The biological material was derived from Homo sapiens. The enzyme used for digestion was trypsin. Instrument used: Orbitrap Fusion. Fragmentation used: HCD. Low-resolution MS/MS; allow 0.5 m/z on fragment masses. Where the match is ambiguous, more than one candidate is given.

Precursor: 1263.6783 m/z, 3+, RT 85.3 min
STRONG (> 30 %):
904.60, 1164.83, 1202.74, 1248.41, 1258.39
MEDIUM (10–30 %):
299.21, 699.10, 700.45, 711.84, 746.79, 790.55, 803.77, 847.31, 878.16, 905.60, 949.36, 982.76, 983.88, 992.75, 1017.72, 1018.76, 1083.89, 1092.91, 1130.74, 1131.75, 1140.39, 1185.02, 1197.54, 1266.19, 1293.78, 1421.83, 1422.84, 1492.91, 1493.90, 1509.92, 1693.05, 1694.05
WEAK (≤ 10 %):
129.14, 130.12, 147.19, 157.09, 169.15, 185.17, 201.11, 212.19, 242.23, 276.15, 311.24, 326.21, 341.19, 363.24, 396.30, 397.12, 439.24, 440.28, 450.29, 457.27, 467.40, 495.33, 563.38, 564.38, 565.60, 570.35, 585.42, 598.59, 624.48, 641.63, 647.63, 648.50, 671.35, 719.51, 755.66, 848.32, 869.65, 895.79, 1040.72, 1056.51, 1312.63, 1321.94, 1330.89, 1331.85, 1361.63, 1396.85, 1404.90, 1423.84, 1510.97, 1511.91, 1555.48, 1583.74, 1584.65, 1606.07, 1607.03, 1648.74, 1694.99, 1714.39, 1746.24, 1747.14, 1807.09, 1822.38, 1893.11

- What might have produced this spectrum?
  IANPVEGSSGRQVTITGSAASISLAQYLINARLSSEK, very strong, 99%

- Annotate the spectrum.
  147.19 = y(1) +K | 276.15 = y(2) +E | 363.24 = y(3) +S | 450.29 = y(4) +S | 563.38 = y(5) +L | 719.51 = y(6) +R | 790.55 = y(7) +A | 904.60 = y(8) +N | 1017.72 = y(9) +I | 1130.74 = y(10) +L | 1293.78 = y(11) +Y | 647.63 = y(11)++ | 1421.83 = y(12) +Q | 1492.91 = y(13) +A | 1606.07 = y(14) +L | 803.77 = y(14)++ | 1693.05 = y(15) +S | 847.31 = y(15)++ | 1893.11 = y(17) +SI | 982.76 = y(18)++ +A | 1197.54 = y(23)++ | 1583.74 = y(31)++ | 1746.24 = y(34)++ +PVE | 1202.74 = y(35)+++ +N | 185.17 = b(2) +IA | 299.21 = b(3) +N | 396.30 = b(4) +P | 495.33 = b(5) +V | 624.48 = b(6) +E | 648.50 = b(13)++ | 1396.85 = b(14) +T | 699.10 = b(14)++ | 1509.92 = b(15) +I | 755.66 = b(15)++ | 878.16 = b(18)++ +TGS | 949.36 = b(20)++ +AA | 992.75 = b(21)++ +S | 1092.91 = b(23)++ +IS | 1185.02 = b(25)++ +LA | 129.14 = y(1)-H2O | 1404.90 = y(12)-NH3 | 1083.89 = b(23)-H2O++ | 467.40 = a(5) | 905.60 = y(8) 13C | 1018.76 = y(9) 13C | 1131.75 = y(10) 13C | 1422.84 = y(12) 13C | 1493.90 = y(13) 13C | 1510.97 = b(15) 13C | 1607.03 = y(14) 13C | 1694.05 = y(15) 13C

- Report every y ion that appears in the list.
  y1, y2, y3, y4, y5, y6, y7, y8, y9, y10, y11, y12, y13, y14, y15, y17, y18, y23, y31, y34 and y35.

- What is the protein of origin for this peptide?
  Poly(rC)-binding protein 1 (PCBP1, Q15365), residues 315 to 351.

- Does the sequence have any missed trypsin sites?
  2, namely after R11 and R32.

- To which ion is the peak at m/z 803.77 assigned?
  That peak, m/z 803.77, is y(14)++: the last 14 residues (LAQYLINARLSSEK), charge 2+.